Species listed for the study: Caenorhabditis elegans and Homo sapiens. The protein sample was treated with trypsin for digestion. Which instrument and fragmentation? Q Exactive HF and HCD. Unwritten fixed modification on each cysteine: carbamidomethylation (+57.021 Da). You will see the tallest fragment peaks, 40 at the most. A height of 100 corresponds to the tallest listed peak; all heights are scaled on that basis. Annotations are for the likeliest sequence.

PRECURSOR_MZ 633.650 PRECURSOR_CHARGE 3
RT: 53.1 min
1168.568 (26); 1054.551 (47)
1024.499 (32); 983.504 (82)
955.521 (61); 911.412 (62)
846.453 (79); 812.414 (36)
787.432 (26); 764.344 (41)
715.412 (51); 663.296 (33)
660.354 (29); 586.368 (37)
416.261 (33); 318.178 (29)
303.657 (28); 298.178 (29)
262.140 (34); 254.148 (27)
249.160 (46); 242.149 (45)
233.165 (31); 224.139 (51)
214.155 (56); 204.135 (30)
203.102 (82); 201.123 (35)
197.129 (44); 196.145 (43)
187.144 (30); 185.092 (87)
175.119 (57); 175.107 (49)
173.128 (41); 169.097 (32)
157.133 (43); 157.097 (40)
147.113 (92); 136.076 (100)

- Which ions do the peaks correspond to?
  185.092 b_2-H2O, 203.102 b_2, 983.504 y_8, 846.453 y_7, 175.119 y_1, 715.412 y_6, 175.107 a_2, 1054.551 y_9, 586.368 y_5, 416.261 y_3, 298.178 b_3-H2O

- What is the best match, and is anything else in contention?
  #1 TTLSAEQNAHMEAVLQR (99%)
Probable second peptide in the scan: QLIFTTEDNGK, charge 2, m/z 633.32; its peaks: 147.113 y_1, 204.135 y_2, 242.149 b_2, 318.178 y_3, 663.296 y_6, 764.344 y_7, 911.412 y_8, 1024.499 y_9